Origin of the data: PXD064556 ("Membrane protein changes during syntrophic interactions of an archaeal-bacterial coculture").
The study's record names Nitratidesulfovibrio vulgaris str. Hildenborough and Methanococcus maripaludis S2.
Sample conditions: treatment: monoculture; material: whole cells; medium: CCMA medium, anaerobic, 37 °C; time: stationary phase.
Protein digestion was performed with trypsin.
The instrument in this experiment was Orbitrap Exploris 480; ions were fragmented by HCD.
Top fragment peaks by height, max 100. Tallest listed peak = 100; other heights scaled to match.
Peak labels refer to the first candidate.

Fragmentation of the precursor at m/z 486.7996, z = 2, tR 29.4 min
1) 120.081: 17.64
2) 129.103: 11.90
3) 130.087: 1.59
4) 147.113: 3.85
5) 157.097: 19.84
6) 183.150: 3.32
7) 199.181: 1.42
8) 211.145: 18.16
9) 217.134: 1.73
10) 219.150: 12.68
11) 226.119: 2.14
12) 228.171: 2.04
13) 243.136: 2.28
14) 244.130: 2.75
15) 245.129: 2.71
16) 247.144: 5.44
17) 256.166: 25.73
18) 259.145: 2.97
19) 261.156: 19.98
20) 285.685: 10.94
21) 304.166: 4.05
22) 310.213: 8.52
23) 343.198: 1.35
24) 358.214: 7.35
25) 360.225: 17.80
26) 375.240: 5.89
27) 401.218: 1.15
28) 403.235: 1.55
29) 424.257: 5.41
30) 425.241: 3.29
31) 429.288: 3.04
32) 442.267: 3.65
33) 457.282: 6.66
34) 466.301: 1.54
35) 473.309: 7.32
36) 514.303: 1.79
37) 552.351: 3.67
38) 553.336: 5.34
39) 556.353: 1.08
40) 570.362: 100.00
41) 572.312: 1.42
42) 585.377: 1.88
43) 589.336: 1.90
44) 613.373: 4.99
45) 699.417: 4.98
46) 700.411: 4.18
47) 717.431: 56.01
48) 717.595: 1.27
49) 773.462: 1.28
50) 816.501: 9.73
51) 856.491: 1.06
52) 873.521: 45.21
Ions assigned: 570.36 = y5, 717.43 = y6, 873.52 = y8, 256.17 = b3, 261.16 = y2, 157.10 = b2, 211.15 = internal-PL, 360.23 = y3, 120.08 = Imm-F, 219.15 = internal-VF-28, 129.10 = a2, 285.69 = y5^2+, 816.50 = y7, 310.21 = internal-PLV, 358.21 = internal-FPL, 473.31 = y4, 457.28 = internal-VFPL, 375.24 = a4, 247.14 = internal-VF, 424.26 = internal-PLVN, 553.34 = y5-17, 613.37 = b6, 700.41 = y6-17, 304.17 = internal-GVF, 147.11 = y1, 183.15 = internal-PL-28, 244.13 = y2-17, 245.13 = internal-FP, 228.17 = a3, 585.38 = a6, 217.13 = internal-FP-28, 130.09 = y1-17, 403.24 = b4, 343.20 = y3-17, 401.22 = internal-GVFP, 856.49 = y8-17
ID: VGVFPLVNK, firm
Elemental formula: C47H77N11O11
Calculated monoisotopic mass: 971.5804 Da
Precursor error: +4.4 ppm
Intensity explained: 92%
Backbone bonds with an ion: 8 of 8
Protein: Glycine--tRNA ligase (glyS, Q6M0Q7)
Position in protein: 483-491
Organism: Methanococcus maripaludis
Measured neutral mass: 971.585 Da
Stretches of unproven order: none